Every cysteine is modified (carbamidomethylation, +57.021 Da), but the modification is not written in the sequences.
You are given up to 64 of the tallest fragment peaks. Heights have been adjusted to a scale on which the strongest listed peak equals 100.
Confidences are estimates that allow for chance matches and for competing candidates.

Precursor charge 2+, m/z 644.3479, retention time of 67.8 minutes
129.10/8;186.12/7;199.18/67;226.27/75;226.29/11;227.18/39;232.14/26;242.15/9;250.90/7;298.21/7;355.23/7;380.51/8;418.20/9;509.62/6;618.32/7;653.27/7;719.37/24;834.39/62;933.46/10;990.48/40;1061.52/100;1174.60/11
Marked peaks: 1061.52 is y11+; 199.18 is a2+; 834.39 is y8+; 990.48 is y10+; 227.18 is b2+; 232.14 is y2+; 719.37 is y7+; 1174.60 is y12+; 933.46 is y9+; 242.15 is internal LAG; 418.20 is y4+; 355.23 is b4+; 298.21 is b3+; 618.32 is y6+
Proposed sequence: ILAGVDTSLADGR
Est. probability: 0.99
Close rivals: -
Formula: C54H94N16O20; Calculated monoisotopic mass: 1286.6830 Da; Error: -1.4 ppm; Explained intensity: 76%; Bond coverage: 9 of 12; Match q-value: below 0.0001; Protein's organism: Chlamydomonas reinhardtii; Neutral mass: 1286.681 Da

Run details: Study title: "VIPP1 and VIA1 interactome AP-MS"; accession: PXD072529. The study covers Synechocystis sp. PCC 6803 and Chlamydomonas reinhardtii. Recorded for this sample: extract: co-immunoprecipitation eluate, in-gel trypsin digest. Protein digestion was performed with trypsin. Note that fragmentation was by HCD.